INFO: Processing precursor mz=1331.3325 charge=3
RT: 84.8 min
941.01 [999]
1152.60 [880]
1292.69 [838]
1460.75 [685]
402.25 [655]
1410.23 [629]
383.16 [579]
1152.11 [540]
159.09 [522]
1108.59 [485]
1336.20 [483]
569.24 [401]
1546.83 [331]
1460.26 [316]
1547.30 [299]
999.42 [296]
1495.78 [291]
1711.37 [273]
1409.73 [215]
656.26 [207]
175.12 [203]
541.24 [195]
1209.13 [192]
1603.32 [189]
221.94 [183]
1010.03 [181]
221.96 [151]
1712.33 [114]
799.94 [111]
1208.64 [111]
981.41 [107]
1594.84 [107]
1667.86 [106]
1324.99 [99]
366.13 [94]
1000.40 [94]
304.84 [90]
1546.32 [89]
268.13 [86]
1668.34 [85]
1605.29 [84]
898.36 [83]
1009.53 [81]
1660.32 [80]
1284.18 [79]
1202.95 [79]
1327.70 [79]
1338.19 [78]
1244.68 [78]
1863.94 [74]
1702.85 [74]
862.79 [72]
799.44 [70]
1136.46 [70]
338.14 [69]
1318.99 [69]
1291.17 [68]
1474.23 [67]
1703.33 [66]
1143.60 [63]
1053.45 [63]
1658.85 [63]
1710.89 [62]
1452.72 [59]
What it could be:
1. [+42.0106]-EVDWSQNTATFSPAISPTHPGEGLVLRPLC[+57.0215]TADLNR, probability 90%
Mods: acetylation on the N-terminus and carbamidomethylation on C30
Monoisotopic mass: 3990.9534 Da
Error: +5.6 ppm
Share of listed intensity explained: 64%
Source protein: Glucosamine 6-phosphate N-acetyltransferase (GNPNAT1, Q96EK6)
Location: 16-51
Measured neutral mass: 3990.976 Da
Annotated peaks:
941.01 y17++
1152.60 y21++ 13C
1292.69 y24++
1460.75 y27++ 13C
402.25 y3+
1410.23 y26++ 13C
1152.11 y21++
159.09 imm W
1108.59 y20++
1336.20 y25++
1460.26 y27++
1495.78 y28++
1409.73 y26++
175.12 y1+
1603.32 y30++
1010.03 y18++ 13C
799.94 y14++ 13C
1208.64 y22++
1594.84 y30-NH3++
1546.32 y29++
1009.53 y18++
1284.18 y24-NH3++
1327.70 y25-NH3++
1863.94 y17-NH3+
1702.85 b31++
799.44 y14++
1143.60 y21-NH3++
1658.85 y31-NH3++
1710.89 y32++

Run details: Sample source (organism): Homo sapiens. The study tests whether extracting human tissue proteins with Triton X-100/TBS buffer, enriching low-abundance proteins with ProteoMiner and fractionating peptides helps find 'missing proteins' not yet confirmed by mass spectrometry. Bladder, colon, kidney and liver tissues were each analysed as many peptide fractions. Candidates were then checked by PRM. Experimental condition: material: liver tissue; method: LC-MS/MS, Q Exactive HF. Protein cleavage by trypsin. Tandem mass spectra were obtained by HCD.